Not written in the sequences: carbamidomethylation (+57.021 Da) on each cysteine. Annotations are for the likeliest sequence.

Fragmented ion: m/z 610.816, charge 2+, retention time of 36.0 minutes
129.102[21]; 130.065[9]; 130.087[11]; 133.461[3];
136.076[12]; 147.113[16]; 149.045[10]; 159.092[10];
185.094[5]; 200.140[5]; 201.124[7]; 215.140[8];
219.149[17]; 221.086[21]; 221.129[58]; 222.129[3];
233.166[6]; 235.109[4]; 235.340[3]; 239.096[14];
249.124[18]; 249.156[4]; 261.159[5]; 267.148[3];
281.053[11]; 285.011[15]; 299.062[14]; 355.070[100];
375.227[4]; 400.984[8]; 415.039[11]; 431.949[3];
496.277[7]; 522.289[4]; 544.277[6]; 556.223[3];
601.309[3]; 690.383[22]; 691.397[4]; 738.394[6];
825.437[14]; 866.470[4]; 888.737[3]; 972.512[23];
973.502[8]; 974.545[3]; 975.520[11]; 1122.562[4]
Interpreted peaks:
147.113 y1
496.277 y4
825.437 y7
972.512 y8
249.124 b2
129.102 y1-H2O
130.087 y1-NH3
221.129 a2
Peptide: TFFSEITTFK, confident
PTMs: none
Monoisotopic mass: 1219.6125 Da
Intensity explained: 29%
Backbone bonds with an ion: 4 of 9
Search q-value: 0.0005
Neutral mass: 1219.617 Da
Order not fixed by the main ion series: T1-F2, S4-I6, T7-F9

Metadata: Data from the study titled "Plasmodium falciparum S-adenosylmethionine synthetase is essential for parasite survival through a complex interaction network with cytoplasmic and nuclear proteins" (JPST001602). The digesting enzyme was trypsin. Fragmentation | HCD.